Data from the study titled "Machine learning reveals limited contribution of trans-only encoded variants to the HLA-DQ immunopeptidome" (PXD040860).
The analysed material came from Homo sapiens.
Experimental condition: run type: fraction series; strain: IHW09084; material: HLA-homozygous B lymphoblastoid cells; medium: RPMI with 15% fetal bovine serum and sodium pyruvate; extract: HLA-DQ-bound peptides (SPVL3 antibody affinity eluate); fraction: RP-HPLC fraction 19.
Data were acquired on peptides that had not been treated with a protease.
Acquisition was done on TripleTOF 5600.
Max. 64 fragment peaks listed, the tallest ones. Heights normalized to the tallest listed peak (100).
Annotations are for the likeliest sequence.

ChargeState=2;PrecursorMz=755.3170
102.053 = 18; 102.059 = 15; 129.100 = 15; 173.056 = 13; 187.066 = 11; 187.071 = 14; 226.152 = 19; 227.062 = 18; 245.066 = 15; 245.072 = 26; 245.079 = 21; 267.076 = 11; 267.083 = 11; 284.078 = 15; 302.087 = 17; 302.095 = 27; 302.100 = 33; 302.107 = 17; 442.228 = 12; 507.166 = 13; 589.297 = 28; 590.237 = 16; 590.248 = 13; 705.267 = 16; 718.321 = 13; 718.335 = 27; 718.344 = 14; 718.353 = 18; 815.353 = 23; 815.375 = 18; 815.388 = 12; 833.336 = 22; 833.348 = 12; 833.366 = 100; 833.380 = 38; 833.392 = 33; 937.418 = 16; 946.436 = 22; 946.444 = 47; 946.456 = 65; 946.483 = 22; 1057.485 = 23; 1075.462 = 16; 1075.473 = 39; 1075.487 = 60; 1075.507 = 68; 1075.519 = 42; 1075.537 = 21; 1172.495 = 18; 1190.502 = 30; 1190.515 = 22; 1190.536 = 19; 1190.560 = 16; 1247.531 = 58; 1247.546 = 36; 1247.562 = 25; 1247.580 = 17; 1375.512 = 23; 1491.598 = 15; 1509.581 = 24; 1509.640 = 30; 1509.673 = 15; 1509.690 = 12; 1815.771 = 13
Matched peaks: b2+ at 226.152, b4+ at 442.228, b5+ at 589.297, b6+ at 718.344, b7+ at 833.366, b8+ at 946.456, b9+ at 1075.487, b10+ at 1190.515, b11+ at 1247.546, y2-H2O+ at 245.079, y3-H2O+ at 302.100, b7-H2O+ at 815.353, b9-H2O+ at 1057.485, b10-H2O+ at 1172.495, internal PTDFE at 590.248, internal PTDFED at 705.267
Peptide candidates:
1) KPTDFEDLEDGED (prob. 0.99)
Modifications: none; Elemental formula: C63H92N14O29; Theoretical neutral mass: 1508.6155 Da; Organism: Homo sapiens